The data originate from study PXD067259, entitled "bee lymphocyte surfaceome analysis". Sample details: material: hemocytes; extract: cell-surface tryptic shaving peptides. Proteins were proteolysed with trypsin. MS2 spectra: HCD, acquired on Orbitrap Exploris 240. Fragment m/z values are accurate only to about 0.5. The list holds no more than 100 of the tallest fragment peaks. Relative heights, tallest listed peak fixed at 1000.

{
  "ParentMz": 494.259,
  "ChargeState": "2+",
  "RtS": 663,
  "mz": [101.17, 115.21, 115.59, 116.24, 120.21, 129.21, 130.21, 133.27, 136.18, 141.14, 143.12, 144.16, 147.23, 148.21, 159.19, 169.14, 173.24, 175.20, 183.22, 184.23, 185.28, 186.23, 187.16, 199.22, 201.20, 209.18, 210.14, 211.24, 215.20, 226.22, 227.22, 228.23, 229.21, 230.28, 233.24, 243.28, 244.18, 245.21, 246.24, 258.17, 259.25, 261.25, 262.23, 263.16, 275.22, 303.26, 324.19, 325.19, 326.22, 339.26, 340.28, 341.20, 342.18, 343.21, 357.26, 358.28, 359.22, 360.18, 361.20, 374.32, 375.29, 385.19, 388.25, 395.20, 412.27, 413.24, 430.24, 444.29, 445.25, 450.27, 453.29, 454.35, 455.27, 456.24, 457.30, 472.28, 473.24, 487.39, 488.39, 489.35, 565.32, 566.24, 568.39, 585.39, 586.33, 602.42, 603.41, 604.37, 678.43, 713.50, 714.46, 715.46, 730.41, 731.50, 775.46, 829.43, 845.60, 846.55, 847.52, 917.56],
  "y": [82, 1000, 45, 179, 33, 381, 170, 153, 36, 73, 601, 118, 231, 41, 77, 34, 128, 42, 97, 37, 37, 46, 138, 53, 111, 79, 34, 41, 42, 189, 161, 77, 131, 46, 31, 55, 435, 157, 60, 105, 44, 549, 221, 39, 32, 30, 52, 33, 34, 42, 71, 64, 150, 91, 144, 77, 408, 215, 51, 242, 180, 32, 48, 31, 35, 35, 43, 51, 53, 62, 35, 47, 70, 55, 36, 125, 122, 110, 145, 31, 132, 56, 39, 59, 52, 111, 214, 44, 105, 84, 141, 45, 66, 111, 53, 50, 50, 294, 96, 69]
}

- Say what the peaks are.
  147.23 [y1]; 261.25 [y2]; 374.32 [y3]; 487.39 [y4]; 602.42 [y5]; 730.41 [y6]; 845.60 [y7]; 143.12 [b2]; 258.17 [b3]; 129.21 [y1-H2O]; 585.39 [y5-NH3]; 713.50 [y6-NH3]; 115.21 [a2]; 244.18 [y4 2+ or y2-NH3]

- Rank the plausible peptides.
  AADQDLLNK
Est. probability: 0.99

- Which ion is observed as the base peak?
  m/z 115.21 is identified as a2, representing the first 2 residues (AA), charge 1+, minus CO.